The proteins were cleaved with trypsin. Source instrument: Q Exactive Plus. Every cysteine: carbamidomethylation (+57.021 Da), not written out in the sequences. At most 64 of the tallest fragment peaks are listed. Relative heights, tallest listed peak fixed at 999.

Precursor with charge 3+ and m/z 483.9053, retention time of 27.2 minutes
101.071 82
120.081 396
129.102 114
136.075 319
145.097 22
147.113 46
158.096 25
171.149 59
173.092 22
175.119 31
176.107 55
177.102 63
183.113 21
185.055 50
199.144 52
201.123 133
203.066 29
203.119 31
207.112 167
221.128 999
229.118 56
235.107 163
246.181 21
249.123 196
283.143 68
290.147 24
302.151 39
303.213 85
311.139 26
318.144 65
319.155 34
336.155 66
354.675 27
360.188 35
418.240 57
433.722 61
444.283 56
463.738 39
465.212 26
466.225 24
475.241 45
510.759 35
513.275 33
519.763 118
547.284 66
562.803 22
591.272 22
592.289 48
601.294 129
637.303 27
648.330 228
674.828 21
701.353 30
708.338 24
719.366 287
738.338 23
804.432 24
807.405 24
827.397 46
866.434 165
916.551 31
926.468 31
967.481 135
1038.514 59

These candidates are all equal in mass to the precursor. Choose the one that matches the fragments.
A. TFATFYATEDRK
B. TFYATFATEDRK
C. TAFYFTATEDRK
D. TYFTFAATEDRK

Choice B, TFYATFATEDRK.

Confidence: 99%
Peak identities:
- y1, 147.113
- y2, 303.213
- y3, 418.240
- y4, 547.284
- y5, 648.330
- y6, 719.366
- y6++, 360.188
- y7, 866.434
- y7++, 433.722
- y8, 967.481
- y9, 1038.514
- y9++, 519.763
- y10++, 601.294
- y11++, 674.828
- b2, 249.123
- y1-H2O, 129.102
- y6-H2O, 701.353
- y8-H2O++, 475.241
- y9-H2O++, 510.759
- y10-H2O++, 592.289
- b4-H2O, 465.212
- a2, 221.128
- int AT-CO, 145.097
- int AT, 173.092
- int YA-CO, 207.112
- int YA, 235.107
- int FY-CO, 283.143
- int FY, 311.139
- int YAT-H2O, 318.144
- int YAT, 336.155
- F immonium, 120.081
- Y immonium, 136.075